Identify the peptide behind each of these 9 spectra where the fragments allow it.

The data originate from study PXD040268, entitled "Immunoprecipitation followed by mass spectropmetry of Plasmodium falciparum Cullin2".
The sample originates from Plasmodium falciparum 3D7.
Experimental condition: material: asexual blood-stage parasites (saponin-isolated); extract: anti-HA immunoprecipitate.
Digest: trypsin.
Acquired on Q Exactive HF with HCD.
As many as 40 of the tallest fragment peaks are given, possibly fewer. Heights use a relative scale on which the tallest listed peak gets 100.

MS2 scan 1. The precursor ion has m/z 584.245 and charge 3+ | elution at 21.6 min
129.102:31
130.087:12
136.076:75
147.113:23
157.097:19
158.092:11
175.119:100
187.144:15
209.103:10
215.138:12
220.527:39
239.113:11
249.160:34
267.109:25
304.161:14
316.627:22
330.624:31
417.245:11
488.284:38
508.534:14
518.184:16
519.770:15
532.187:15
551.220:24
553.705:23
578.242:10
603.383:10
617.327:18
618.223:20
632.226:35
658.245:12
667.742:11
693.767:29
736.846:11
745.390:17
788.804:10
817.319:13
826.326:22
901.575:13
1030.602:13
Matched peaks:
147.113 → y1+ +K
488.284 → y4+ +INN
617.327 → y5+ +E
745.390 → y6+ +Q
578.242 → y9++ +E[Cation:Ca]NE
267.109 → b2+ +HE
632.226 → b10++
129.102 → y1-H2O+
130.087 → y1-NH3+
239.113 → a2+
Top candidate: HESIEENEQEINNK, carrying a calcium ion in place of two protons (+37.947 Da) at an undetermined site (prob. 40%)

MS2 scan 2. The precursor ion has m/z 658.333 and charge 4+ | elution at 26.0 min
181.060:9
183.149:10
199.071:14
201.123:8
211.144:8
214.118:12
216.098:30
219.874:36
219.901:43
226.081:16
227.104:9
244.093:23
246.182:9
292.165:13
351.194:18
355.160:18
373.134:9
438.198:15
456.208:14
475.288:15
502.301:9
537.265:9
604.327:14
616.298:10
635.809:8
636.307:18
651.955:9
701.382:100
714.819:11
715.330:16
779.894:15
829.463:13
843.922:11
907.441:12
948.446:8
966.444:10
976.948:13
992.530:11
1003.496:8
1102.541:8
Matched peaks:
246.182 → y2+ +VK
475.288 → y4+ +QT
604.327 → y5+ +E
701.382 → y6+ +P
351.194 → y6++
829.463 → y7+ +K
992.530 → y8+ +Y
244.093 → b2+ +NE
373.134 → b3+ +E
714.819 → b12++
226.081 → b2-H2O+
216.098 → a2+
183.149 → PI-CO internal
201.123 → SL internal
211.144 → PI internal
227.104 → PE internal
292.165 → YK internal
355.160 → PEQ internal
456.208 → PEQT internal
502.301 → KPIY internal
Top candidate: NEESLVFVQTDKPIYKPEQTVK plus a potassium ion in place of a proton (+37.956 Da), site not determined (prob. 40%)

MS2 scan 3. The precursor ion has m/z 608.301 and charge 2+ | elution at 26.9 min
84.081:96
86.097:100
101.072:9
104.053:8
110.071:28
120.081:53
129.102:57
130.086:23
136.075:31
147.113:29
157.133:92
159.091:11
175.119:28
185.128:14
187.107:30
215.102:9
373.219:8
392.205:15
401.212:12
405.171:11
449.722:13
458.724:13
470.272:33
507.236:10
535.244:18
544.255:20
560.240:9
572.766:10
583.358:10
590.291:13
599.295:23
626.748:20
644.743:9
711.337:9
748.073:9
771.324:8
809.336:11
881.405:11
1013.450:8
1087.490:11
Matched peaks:
147.113 → y1+ +K
560.240 → y4+ +D[Cation:Ca]LF
401.212 → y6++ +KI
458.724 → y7++ +D
185.128 → b2+ +AI
809.336 → b7+
405.171 → b7++
535.244 → b9++ +LF
129.102 → y1-H2O+
130.086 → y1-NH3+
392.205 → y6-H2O++
449.722 → y7-H2O++
1013.450 → y8-H2O+
507.236 → y8-H2O++
157.133 → a2+
599.295 → prec-H2O++
84.081 → imm K-NH3
86.097 → imm L/I
120.081 → imm F
Top candidate: AIDDKIDLFK + a calcium ion in place of two protons (+37.947 Da) (site open) (prob. 90%)

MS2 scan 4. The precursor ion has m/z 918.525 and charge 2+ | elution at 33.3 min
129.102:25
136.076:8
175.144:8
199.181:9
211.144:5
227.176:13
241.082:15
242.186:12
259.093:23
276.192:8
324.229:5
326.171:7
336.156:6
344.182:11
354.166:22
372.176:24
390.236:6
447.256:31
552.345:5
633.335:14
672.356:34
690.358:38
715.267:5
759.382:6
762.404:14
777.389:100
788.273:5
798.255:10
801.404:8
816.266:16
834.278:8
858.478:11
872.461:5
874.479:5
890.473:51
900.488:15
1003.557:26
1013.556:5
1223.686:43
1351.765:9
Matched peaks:
672.356 → y6+
801.404 → y7+ +E
1013.556 → y9+ +LV
1223.686 → y11+ +PL
259.093 → b2+ +[Acetyl]-DT
372.176 → b3+ +I
129.102 → y1-H2O+
241.082 → b2-H2O+
354.166 → b3-H2O+
344.182 → a3+
324.229 → PLL internal
326.171 → VEP internal
Top candidate: [Acetyl]-DTIIKPLLVEPEGLEK (prob. 30%)

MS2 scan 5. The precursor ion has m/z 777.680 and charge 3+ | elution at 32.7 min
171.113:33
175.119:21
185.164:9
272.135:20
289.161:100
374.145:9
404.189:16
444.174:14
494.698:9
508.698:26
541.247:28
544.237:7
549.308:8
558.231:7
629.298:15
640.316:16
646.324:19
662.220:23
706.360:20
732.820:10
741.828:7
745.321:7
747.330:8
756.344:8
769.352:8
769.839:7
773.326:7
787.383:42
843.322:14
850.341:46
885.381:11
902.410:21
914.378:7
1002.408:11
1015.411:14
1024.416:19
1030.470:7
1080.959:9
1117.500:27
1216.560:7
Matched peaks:
175.119 → y1+ +R
289.161 → y2+ +N
404.189 → y3+ +D
541.247 → y4+ +H
640.316 → y5+ +V
787.383 → y6+ +F
902.410 → y7+ +D
1030.470 → y8+ +Q
1117.500 → y9+ +S
1216.560 → y10+ +V
914.378 → y15++
1024.416 → y17++ +GY
1080.959 → y18++ +L
171.113 → b2+ +GI
272.135 → y2-NH3+
885.381 → y7-NH3+
1015.411 → y17-H2O++
Top candidate: GILGYTEDEVVSQDFVHDNR, carrying a calcium ion in place of two protons (+37.947 Da) at an undetermined site (prob. 90%)

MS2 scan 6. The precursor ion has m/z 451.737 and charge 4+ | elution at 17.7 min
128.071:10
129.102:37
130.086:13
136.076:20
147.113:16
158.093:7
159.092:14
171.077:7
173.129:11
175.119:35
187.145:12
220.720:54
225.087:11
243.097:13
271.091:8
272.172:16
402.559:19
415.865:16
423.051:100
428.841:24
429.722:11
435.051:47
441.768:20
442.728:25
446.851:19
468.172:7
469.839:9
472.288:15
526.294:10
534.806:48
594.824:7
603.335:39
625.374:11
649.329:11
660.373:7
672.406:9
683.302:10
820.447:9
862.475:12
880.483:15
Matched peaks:
175.119 → y1+ +R
272.172 → y2+ +P
625.374 → y5+ +PQK
441.768 → y7++ +TR
534.806 → y8++ +W
603.335 → y9++ +H
402.559 → y9+++
271.091 → b2+ +[Delta:H(2)C(2)]-ED
158.093 → y1-NH3+
526.294 → y8-NH3++
594.824 → y9-NH3++
468.172 → b4-H2O+
128.071 → a1+
243.097 → a2+
159.092 → imm W
Top candidate: [Delta:H(2)C(2)]-EDNTIHWTRPQKPR (prob. 85%)

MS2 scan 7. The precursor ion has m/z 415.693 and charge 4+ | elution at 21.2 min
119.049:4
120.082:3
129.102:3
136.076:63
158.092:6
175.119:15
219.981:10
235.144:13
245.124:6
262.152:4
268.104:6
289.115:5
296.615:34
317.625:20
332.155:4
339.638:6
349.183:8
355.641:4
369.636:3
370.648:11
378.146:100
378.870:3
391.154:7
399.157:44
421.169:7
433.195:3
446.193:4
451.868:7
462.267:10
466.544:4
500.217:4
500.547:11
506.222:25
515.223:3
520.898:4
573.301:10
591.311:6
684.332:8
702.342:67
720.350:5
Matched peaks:
175.119 → y1+ +R
262.152 → y2+ +S
349.183 → y3+ +S
462.267 → y4+ +L
591.311 → y5+ +E
466.544 → y12+++
520.898 → y13+++ +Y
158.092 → y1-NH3+
332.155 → y3-NH3+
573.301 → y5-H2O+
370.648 → y6-H2O++
235.144 → a2+
136.076 → imm Y
Top candidate: VYTMGPPREELSSR and a calcium ion in place of two protons (+37.947 Da), position not fixed by the fragments (prob. 90%)

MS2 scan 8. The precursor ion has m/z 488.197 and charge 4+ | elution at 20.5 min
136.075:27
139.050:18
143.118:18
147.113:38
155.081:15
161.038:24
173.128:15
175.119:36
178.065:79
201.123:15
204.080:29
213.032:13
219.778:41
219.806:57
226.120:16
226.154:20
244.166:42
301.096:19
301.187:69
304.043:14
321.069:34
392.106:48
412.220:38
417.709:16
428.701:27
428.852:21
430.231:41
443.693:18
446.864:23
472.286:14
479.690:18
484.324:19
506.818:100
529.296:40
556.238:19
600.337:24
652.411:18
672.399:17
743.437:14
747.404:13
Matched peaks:
147.113 → y1+ +K
244.166 → y2+ +P
301.187 → y3+ +G
430.231 → y4+ +E
529.296 → y5+ +V
600.337 → y6+ +A
747.404 → y7+ +F
321.069 → b2+ +C[Carbamidomethyl]C[Carbamidomethyl]
392.106 → b3+ +A
226.154 → y2-H2O+
412.220 → y4-H2O+
Top candidate: C[Carbamidomethyl]C[Carbamidomethyl]AADDKEAC[Carbamidomethyl]FAVEGPK, carrying a sodium ion in place of a proton (+21.982 Da) at an undetermined site (prob. 90%)

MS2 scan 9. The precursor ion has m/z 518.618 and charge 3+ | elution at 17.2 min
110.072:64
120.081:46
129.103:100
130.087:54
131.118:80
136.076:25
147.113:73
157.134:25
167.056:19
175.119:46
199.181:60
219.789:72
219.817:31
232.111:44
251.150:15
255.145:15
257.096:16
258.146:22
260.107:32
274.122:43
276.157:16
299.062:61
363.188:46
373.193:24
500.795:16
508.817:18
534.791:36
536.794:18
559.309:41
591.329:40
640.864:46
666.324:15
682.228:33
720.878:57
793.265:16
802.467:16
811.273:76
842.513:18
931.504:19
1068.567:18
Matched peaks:
147.113 → y1+ +K
276.157 → y2+ +E
363.188 → y3+ +S
559.309 → y5+ +PV
802.467 → y7+ +K[Methyl]T
931.504 → y8+ +E
1068.567 → y9+ +H
534.791 → y9++
591.329 → y10++ +L
640.864 → y11++ +V
720.878 → y12++ +C[Carbamidomethyl]
274.122 → b2+ +LC[Carbamidomethyl]
373.193 → b3+ +V
129.103 → y1-H2O+
130.087 → y1-NH3+
258.146 → y2-H2O+
232.111 → C[Carbamidomethyl]V-CO internal
251.150 → LH internal
260.107 → C[Carbamidomethyl]V internal
110.072 → imm H
Top candidate: LC[Carbamidomethyl]VLHEK[Methyl]TPVSEK (prob. 85%)